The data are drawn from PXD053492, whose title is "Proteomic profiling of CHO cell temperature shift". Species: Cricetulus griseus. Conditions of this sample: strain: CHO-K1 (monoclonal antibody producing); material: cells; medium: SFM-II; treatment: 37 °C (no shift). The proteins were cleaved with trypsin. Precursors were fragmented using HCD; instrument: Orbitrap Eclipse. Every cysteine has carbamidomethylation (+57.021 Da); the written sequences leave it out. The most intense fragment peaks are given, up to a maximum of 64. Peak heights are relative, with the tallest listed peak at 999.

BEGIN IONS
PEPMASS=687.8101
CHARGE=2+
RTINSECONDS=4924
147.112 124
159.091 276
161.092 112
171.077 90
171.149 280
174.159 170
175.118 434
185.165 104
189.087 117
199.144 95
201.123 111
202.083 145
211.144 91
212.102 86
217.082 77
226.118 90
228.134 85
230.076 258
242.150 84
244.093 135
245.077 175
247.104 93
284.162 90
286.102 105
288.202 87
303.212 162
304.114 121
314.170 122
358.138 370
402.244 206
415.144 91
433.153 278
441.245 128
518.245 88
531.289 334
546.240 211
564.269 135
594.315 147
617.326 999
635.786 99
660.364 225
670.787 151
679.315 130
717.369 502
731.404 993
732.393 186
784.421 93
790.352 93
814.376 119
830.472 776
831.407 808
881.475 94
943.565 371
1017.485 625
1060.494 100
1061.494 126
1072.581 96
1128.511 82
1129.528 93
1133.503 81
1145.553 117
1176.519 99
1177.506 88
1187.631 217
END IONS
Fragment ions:
- y6, 831.407
- y7, 1017.485
- y5, 717.369
- y1, 175.118
- b3, 358.138
- y4, 531.289
- Imm-W, 159.091
- b2, 230.076
- y3, 402.244
- a2, 202.083
- y8-H2O^2, 564.269
- y6-NH3, 814.376
- y8, 1145.553
- y2, 288.202
- y8-NH3, 1128.511
Assignment: NDQWNWENIR (confident, 99%)
Formula: C60H83N19O19
Calculated monoisotopic mass: 1373.6113 Da
Matched intensity: 34%
Bond coverage: 8 of 9
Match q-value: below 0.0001
Protein: Rho-associated protein kinase (Rock2, A0A8C2MBP2)
Protein's organism: Cricetulus griseus
Precursor neutral mass: 1373.606 Da